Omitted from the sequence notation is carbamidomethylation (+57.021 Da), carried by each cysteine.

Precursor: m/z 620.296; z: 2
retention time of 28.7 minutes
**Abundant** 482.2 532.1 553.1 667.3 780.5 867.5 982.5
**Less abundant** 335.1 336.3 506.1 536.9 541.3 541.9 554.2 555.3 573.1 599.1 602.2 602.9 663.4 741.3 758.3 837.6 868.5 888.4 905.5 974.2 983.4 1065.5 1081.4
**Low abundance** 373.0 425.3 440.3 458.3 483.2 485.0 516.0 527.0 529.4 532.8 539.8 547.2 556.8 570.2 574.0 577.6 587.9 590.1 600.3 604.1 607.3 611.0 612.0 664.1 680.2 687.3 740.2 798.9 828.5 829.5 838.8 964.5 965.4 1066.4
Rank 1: SAVDSLNAFCR, 99%
Mods: only the fixed ones; Molecular formula: C51H82N16O18S; Monoisotopic mass: 1238.5714 Da; Cleavages seen: 9 of 10; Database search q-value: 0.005; Source protein: Aminopeptidase (Tb11.02.1070, Q386F5); Residues: 629-639; Species: Trypanosoma brucei; Order not fixed by the main ion series: S1-A2
Fragment ions:
335.1	y2 +CR
482.2	y3 +F
553.1	y4 +A
667.3	y5 +N
780.5	y6 +L
867.5	y7 +S
982.5	y8 +D
1081.4	y9 +V
541.3	y9++
373.0	b4
573.1	b6 +SL
687.3	b7 +N
758.3	b8 +A
905.5	b9 +F
1065.5	b10 +C
964.5	y8-H2O
740.2	b8-H2O
741.3	b8-NH3
888.4	b9-NH3
483.2	y3 isotope
554.2	y4 isotope
574.0	b6 isotope
868.5	y7 isotope
983.4	y8 isotope
1066.4	b10 isotope

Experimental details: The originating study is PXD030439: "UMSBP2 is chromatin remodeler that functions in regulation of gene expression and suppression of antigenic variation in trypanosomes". Sample organism: Trypanosoma brucei. The study examines whether the Trypanosoma brucei zinc-finger protein UMSBP2 acts as a chromatin remodeler. Proteins binding UMSBP2 were captured from cell lysate on an affinity column carrying UMSBP2, eluted with high salt, separated by SDS-PAGE, and gel bands were identified by LC-MS/MS. Sample conditions: material: cell lysate; treatment: affinity pull-down with TbUMSBP2 bait; extract: high-salt eluate, SDS-PAGE gel band, tryptic digest. The peptides result from digestion with trypsin. The fragmentation method was CID, and the measurements were made on LTQ Orbitrap. MS2 resolution: low (0.5 m/z tolerance).